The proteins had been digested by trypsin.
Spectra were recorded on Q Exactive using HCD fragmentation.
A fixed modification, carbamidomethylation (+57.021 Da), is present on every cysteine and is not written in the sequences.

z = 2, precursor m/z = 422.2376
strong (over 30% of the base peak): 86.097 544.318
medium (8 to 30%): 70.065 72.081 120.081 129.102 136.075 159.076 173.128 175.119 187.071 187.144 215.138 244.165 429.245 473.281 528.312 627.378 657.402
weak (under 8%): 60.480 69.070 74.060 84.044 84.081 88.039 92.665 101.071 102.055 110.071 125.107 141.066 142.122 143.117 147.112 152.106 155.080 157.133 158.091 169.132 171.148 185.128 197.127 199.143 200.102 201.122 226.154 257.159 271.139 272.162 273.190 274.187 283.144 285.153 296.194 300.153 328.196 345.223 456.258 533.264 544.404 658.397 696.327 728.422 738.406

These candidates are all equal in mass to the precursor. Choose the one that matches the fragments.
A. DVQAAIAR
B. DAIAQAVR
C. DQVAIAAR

It is B, DAIAQAVR.

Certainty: 99%
Fragment annotation:
- immonium L/I, 86.097
- y5, 544.318
- a2, 159.076
- immonium V, 72.081
- b2, 187.071
- y1, 175.119
- y4, 473.281
- y6, 657.402
- b3, 300.153
- internal AI-CO, 157.133
- y3, 345.223
- internal AQA, 271.139
- immonium Q, 101.071
- internal AI, 185.128
- internal AQ, 200.102
- y2-NH3, 257.159
- immonium Q-NH3, 84.044
- y1-NH3, 158.091
- a3, 272.162
- y2, 274.187
- y3-NH3, 328.196
- a1, 88.039
- y4-NH3, 456.258